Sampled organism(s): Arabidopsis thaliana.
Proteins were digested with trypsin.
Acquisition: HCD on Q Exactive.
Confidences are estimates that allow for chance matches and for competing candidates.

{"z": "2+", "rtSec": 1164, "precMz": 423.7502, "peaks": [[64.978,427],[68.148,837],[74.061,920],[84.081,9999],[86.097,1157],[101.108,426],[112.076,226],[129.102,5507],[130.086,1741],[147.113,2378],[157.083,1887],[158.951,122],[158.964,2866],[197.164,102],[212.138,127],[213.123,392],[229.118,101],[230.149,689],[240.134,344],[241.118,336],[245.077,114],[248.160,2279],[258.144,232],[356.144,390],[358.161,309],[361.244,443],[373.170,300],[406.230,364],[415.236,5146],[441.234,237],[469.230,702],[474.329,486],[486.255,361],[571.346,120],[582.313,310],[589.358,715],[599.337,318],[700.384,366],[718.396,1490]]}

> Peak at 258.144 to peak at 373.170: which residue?
The gap amounts to 115.026; the matching residue is aspartate (D) at residue mass 115.027.

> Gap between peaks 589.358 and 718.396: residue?
The interval measures 129.038 and matches glutamate (E), residue mass 129.043.

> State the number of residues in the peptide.
A total of 7 residues.

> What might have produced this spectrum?
KEDIITK - 0.99

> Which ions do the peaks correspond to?
| m/z | ion |
|---|---|
| 84.081 | immonium K-NH3 |
| 129.102 | y1-H2O |
| 415.236 | parent-NH3²⁺ |
| 147.113 | y1 |
| 248.160 | y2 |
| 130.086 | y1-NH3 |
| 718.396 | y6 |
| 86.097 | immonium L/I |
| 74.061 | immonium T |
| 589.358 | y5 |
| 469.230 | b4-NH3 |
| 230.149 | a2 |
| 474.329 | y4 |
| 361.244 | y3 |
| 101.108 | a1 |
| 356.144 | b3-NH3 |
| 700.384 | b6 |
| 486.255 | b4 |
| 240.134 | b2-H2O |
| 241.118 | b2-NH3 |
| 599.337 | b5 |
| 582.313 | b5-NH3 |
| 358.161 | int(EDI) |
| 373.170 | b3 |
| 258.144 | b2 |
| 571.346 | y5-H2O |
| 245.077 | int(ED) |
| 229.118 | int(DI) |

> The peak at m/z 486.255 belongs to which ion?
Peak m/z 486.255 -> b4: the first 4 residues (KEDI), charge 1+.

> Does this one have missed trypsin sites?
1 missed: after K1.